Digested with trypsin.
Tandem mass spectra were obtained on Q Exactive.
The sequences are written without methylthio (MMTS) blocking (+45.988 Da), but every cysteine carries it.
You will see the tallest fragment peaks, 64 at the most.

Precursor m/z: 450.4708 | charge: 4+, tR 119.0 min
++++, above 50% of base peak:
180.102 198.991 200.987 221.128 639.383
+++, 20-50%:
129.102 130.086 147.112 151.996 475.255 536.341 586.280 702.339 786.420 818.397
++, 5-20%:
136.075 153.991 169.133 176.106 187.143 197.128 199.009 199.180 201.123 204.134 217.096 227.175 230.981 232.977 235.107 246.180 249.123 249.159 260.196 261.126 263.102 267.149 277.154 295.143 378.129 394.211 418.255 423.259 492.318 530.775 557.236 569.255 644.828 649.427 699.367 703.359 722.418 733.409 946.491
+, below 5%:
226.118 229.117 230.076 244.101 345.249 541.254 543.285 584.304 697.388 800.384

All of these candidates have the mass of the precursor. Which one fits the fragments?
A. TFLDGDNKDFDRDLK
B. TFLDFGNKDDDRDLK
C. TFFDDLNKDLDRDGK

The answer is TFFDDLNKDLDRDGK, option C. Matched b and y ions per candidate: 3 for A, 3 for B and 9 for C.

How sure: firm, 99%
Interpreted peaks: {"129.102": "y1-H2O", "130.086": "y1-NH3", "147.112": "y1", "204.134": "y2", "221.128": "a2", "249.123": "b2", "378.129": "internal FDD", "475.255": "y4", "530.775": "y9^2", "644.828": "y11^2", "702.339": "y12^2", "800.384": "y7-H2O", "818.397": "y7", "946.491": "y8"}